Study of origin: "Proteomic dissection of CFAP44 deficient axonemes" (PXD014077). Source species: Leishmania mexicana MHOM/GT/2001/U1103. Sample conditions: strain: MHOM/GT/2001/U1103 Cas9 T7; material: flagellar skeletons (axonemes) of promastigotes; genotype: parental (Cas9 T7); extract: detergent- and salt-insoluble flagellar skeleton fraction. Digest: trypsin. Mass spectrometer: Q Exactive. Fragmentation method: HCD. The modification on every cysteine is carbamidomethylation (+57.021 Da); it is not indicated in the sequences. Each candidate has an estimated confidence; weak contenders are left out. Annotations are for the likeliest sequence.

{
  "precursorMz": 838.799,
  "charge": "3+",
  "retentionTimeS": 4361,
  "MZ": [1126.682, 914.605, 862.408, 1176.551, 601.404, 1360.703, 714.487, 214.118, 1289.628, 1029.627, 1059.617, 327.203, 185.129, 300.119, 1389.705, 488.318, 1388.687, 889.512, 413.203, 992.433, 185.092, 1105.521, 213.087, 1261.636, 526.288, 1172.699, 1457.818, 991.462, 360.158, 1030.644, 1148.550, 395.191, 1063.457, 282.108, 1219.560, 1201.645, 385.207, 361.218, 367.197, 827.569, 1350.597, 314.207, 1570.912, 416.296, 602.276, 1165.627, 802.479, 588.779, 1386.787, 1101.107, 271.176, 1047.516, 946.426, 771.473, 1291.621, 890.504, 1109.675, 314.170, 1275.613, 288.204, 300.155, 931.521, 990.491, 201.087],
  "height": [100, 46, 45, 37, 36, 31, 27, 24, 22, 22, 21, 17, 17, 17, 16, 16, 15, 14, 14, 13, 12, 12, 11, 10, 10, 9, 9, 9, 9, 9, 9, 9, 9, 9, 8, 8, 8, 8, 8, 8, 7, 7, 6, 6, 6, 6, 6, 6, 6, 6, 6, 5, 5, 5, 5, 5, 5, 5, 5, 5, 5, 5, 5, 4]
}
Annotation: y2 +IR = 288.204; y4 +SI = 488.318; y5 +I = 601.404; y6 +I = 714.487; y7 +L = 827.569; y8 +S = 914.605; y9 +D = 1029.627; y10 +P = 1126.682; y19²⁺ = 1101.107; y20²⁺ +E = 1165.627; b2 +IA = 185.129; b3 +E = 314.170; b8 = 990.491; b9 +G = 1047.516; b10 +E = 1176.551; b10²⁺ = 588.779; b11 +L = 1289.628; b12 +V = 1388.687; y2-NH3 = 271.176; a10 = 1148.550; a11 = 1261.636; a12 = 1360.703; internal-PD-CO = 185.092; internal-AE = 201.087; internal-PD = 213.087; internal-PDS-H2O = 282.108; internal-PDS = 300.119; internal-GEL = 300.155; internal-SLI = 314.207; internal-PDSL = 413.203; internal-PDSLI = 526.288
Ranked matches: {"IAENFMQRGELVPDSLIISIIR": 0.99}
Share of listed intensity explained: 61%
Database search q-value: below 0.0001
Organism: Leishmania mexicana